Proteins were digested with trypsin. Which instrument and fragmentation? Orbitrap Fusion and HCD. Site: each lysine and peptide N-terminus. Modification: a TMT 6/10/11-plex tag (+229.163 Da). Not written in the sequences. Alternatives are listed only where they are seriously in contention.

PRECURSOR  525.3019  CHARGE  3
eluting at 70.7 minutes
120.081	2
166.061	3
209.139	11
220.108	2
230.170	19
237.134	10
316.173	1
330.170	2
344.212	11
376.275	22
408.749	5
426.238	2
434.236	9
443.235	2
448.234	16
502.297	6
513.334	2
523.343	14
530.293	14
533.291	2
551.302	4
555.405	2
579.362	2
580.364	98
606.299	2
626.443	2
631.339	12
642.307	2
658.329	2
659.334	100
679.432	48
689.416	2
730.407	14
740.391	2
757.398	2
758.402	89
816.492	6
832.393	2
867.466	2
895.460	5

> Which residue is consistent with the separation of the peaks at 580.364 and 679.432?
The gap comes to 99.068. The residue that fits is valine (V), residue mass 99.068.

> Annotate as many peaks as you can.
{"376.28": "y1", "523.34": "y2", "580.36": "y3", "679.43": "y4", "816.49": "y5", "408.75": "y5++", "344.21": "b1", "530.29": "b2", "659.33": "b3", "758.40": "b4", "895.46": "b5", "448.23": "b5++", "642.31": "b3-NH3", "740.39": "b4-H2O", "502.30": "a2", "631.34": "a3", "730.41": "a4", "867.47": "a5", "209.14": "int. VH-CO", "237.13": "int. VH", "120.08": "imm F", "230.17": "tag ion"}

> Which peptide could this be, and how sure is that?
* NWEVHVGFK	0.99

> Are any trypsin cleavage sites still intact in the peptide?
No site was missed.

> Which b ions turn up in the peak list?
b1, b2, b3, b4 and b5.

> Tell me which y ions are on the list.
y1, y2, y3, y4 and y5.

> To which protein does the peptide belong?
RE50040p (Dmel\CG5510, Q9VCC2), residues 91 to 99.